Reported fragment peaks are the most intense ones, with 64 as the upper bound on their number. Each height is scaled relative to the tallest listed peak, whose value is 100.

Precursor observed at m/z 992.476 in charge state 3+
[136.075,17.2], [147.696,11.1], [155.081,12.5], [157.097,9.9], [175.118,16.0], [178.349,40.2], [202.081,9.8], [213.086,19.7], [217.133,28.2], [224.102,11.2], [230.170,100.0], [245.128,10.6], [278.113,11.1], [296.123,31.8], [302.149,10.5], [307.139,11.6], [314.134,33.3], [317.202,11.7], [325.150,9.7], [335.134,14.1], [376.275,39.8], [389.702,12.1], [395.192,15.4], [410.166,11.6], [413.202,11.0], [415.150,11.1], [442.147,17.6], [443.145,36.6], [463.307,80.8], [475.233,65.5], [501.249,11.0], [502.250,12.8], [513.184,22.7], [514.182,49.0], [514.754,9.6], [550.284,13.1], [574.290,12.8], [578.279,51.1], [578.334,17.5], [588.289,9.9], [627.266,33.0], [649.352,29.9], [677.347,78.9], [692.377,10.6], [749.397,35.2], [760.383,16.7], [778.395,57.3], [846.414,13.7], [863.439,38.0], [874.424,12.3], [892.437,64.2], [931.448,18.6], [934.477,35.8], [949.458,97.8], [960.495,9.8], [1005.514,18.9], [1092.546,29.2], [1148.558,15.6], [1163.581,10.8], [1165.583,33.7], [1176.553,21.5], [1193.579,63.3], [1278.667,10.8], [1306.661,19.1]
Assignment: [+229.1629]-STC[+57.0215]VTNGPFIMSSNSASAANGNDSK[+229.1629]
Est. probability: 99%
Also possible: -
Molecular formula: C116[13C]8H201N33[15N]2O45S2; Theoretical neutral mass: 2974.4166 Da; Intensity explained: 65%; From protein: Polypyrimidine tract-binding protein 1 (PTBP1, P26599); Organism: Homo sapiens; Specificity: one end was not made by the enzyme
What each peak is:
- tag ion, 230.170
- b7, 949.458
- y2, 463.307
- b4, 677.347
- b6, 892.437
- b9, 1193.579
- b5, 778.395
- b3, 578.279
- y1, 376.275
- y6, 863.439
- y7, 934.477
- y5, 749.397
- a9, 1165.583
- a4, 649.352
- y9, 1092.546
- int. PF-CO, 217.133
- b9-NH3, 1176.553
- b10, 1306.661
- y8, 1005.514
- b7-H2O, 931.448
- y3, 578.334
- b5-H2O, 760.383
- y6-NH3, 846.414
- a3, 550.284
- int. GP, 155.081
- b6-H2O, 874.424
- b1, 317.202
- y10, 1163.581
- a10, 1278.667
- int. PF, 245.128
- y4, 692.377
- int. GPF, 302.149
- int. SN, 202.081

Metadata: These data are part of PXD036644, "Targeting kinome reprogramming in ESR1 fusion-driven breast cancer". Species listed for the study: Homo sapiens and Mus musculus. The sample: material: patient-derived xenograft tumor; clinical group: ER-positive breast cancer; fraction: 04. The protein sample was treated with trypsin for digestion. Spectra were acquired by HCD fragmentation; the instrument was LTQ Orbitrap.